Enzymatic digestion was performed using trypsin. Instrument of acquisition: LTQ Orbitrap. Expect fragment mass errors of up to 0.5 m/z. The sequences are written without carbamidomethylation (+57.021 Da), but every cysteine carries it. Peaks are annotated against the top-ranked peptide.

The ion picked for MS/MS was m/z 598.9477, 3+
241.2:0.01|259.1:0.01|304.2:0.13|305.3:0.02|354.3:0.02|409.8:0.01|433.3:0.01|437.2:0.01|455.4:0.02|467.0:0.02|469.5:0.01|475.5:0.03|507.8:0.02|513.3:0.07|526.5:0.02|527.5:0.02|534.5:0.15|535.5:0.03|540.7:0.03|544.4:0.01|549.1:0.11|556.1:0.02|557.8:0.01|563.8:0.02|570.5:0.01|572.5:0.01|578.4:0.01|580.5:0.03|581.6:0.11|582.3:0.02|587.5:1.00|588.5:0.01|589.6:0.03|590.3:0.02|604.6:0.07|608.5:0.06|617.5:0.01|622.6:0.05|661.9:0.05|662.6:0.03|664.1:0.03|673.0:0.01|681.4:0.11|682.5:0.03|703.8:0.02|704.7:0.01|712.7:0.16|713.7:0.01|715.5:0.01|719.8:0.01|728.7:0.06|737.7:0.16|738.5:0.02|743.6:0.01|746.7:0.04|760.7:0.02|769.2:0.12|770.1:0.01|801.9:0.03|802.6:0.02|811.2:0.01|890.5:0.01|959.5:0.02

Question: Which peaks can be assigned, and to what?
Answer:
- 304.2: y2
- 475.5: y11³⁺
- 513.3: y12³⁺
- 534.5: y4
- 535.5: y4 13C
- 604.6: y9²⁺
- 661.9: y10²⁺
- 681.4: y5
- 682.5: y5 13C
- 712.7: y11²⁺
- 746.7: b12²⁺
- 769.2: y12²⁺
- 801.9: b13-H2O²⁺
- 959.5: b8-H2O

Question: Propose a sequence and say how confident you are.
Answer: EEITDKFNHFTEER
Reliability: confident, 99%
Competing matches: n/a

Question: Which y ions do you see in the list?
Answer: y2, y4, y5, y9, y10, y11 and y12.

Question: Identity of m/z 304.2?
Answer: Peak m/z 304.2 -> y2: the last 2 residues (ER), charge 1+.

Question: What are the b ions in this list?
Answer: b12.

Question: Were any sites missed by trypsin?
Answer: The sequence shows 1: after K6.